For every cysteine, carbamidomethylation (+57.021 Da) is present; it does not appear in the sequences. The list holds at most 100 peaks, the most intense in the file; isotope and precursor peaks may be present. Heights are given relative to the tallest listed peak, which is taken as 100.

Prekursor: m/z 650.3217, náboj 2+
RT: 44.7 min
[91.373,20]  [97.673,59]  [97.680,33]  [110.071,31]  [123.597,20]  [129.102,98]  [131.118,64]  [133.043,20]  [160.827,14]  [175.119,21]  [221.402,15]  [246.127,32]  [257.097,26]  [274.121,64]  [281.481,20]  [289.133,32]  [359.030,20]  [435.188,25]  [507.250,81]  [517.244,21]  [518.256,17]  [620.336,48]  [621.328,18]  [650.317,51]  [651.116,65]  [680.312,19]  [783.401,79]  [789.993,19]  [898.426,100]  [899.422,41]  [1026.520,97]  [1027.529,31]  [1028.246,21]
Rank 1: ICKDYLGSSTR
Assignment confidence: 99%
PTMs: only the fixed ones | Molecular formula: C54H90N16O19S | Calculated monoisotopic mass: 1298.6289 Da | Precursor error: -0.0 ppm | Matched intensity: 52% | Bond coverage: 6 of 10 | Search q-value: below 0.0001 | Protein's organism: Leishmania tarentolae | Measured neutral mass: 1298.629 Da
Peak annotations: 133.043 imm C(cam), 175.119 y1, 246.127 a2, 274.121 b2, 289.133 CK internal, 507.250 y5, 517.244 b4, 620.336 y6, 680.312 b5, 783.401 y7, 898.426 y8, 899.422 y8 iso1, 1026.520 y9, 1027.529 y9 iso1

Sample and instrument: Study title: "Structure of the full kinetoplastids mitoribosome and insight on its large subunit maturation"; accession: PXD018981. Species in the dataset: Leishmania tarentolae and Trypanosoma cruzi cruzi. Peptides were produced with trypsin as the protease. Setup: Q Exactive, HCD.